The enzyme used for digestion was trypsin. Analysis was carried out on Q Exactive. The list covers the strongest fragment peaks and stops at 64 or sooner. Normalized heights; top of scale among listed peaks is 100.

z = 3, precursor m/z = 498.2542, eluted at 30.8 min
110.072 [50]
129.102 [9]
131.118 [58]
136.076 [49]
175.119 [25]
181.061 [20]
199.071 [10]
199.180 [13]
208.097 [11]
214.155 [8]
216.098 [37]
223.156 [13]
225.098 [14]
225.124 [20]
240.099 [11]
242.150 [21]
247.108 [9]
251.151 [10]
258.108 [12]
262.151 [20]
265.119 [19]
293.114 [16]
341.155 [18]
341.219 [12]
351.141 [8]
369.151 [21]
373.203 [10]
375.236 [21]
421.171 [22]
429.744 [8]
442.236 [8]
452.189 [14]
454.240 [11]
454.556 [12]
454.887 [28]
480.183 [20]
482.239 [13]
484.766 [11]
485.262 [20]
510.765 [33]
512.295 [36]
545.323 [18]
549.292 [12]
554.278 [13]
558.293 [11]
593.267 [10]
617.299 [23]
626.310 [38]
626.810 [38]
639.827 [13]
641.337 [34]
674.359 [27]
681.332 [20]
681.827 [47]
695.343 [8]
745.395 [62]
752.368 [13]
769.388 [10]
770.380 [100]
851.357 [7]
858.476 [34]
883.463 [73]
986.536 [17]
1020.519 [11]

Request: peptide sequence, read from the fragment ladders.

Charge 3+ and m/z 498.2542 put the neutral mass of the precursor at 1491.741 Da.

The y series goes from the C-terminus, and its starting value is water plus a proton (19.018):
y1 175.119: +156.101 = R
y2 262.151: +87.032 = S
y3 375.236: +113.085 = L/I
y4 512.295: +137.059 = H
y5 641.337: +129.042 = E
y6 770.380: +129.043 = E
y7 883.463: +113.083 = L/I
y8 1020.519: +137.056 = H
Gap between the last y ion and the whole peptide (MH+): 472.23 = a gap, left open

Result: [gap 472.23]HLEEHLSR, incomplete where a mass is shown. Each L may be isoleucine.

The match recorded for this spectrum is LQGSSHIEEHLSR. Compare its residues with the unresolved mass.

LQGSS weighs 472.228, for the gap of 472.23.
Total: 1491.743 Da calculated, 1491.741 Da from the precursor.

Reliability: very strong
Identified fragments: 175.12 -> y_1+ +R, 262.15 -> y_2+ +S, 375.24 -> y_3+ +L, 512.30 -> y_4+ +H, 641.34 -> y_5+ +E, 770.38 -> y_6+ +E, 883.46 -> y_7+ +I, 442.24 -> y_7++, 1020.52 -> y_8+ +H, 510.77 -> y_8++, 554.28 -> y_9++ +S, 626.31 -> y_11++ +GS, 242.15 -> b_2+ +LQ, 752.37 -> y_6-H2O+, 617.30 -> y_11-H2O++, 681.33 -> y_12-H2O++, 681.83 -> y_12-NH3++, 225.12 -> b_2-NH3+, 593.27 -> b_6-NH3+, 214.16 -> a_2+, 223.16 -> HI-CO internal, 225.10 -> SH internal, 251.15 -> HI internal, 369.15 -> GSSH internal, 110.07 -> immonium H, 626.81 -> y_11++ isotope